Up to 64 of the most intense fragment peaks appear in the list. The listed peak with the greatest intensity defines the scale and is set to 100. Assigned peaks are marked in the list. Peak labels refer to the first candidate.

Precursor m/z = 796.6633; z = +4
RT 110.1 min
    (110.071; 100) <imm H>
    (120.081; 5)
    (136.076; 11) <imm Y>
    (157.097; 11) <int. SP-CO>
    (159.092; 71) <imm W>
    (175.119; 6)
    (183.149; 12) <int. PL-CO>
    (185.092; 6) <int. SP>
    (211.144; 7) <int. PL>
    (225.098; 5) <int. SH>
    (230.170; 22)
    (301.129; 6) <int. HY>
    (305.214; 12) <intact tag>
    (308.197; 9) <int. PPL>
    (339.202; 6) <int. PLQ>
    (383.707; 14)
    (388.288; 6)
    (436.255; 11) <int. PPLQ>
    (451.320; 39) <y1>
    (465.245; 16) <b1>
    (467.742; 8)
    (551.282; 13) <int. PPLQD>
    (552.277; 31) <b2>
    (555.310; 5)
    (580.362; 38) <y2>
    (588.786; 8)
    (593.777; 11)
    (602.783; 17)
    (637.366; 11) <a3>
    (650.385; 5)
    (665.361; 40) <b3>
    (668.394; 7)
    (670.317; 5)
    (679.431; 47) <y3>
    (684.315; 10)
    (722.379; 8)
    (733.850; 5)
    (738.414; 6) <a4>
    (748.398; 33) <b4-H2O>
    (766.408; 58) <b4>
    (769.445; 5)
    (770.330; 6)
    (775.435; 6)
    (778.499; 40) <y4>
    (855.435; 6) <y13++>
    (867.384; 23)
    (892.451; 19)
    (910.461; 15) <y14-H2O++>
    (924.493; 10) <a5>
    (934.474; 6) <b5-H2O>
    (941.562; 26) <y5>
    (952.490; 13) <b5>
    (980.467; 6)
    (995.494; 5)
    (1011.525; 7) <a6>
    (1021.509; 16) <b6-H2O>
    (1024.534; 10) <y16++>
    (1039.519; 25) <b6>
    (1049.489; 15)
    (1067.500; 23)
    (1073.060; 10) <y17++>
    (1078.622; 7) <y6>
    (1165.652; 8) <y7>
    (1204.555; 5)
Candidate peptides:
#1 (tmtpro)-C(cam)SLTWSPPLQDGGSDISHYVVEK(tmtpro) (prob. 99%)
Modifications: a TMTpro tag on the N-terminus, carbamidomethylation on C1 and a TMTpro tag on K23
Calculated mass: 3182.6203 Da
Bonds covered: 15 of 22
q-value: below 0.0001
Species: Homo sapiens
Order not fixed by the main ion series: P8-Q10, D11-I16

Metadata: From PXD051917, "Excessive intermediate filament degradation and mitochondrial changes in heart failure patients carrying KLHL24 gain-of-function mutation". In terms of species, the sample is from Homo sapiens. Protein digestion was performed with trypsin. Acquisition details: instrument Orbitrap Exploris 480, fragmentation HCD.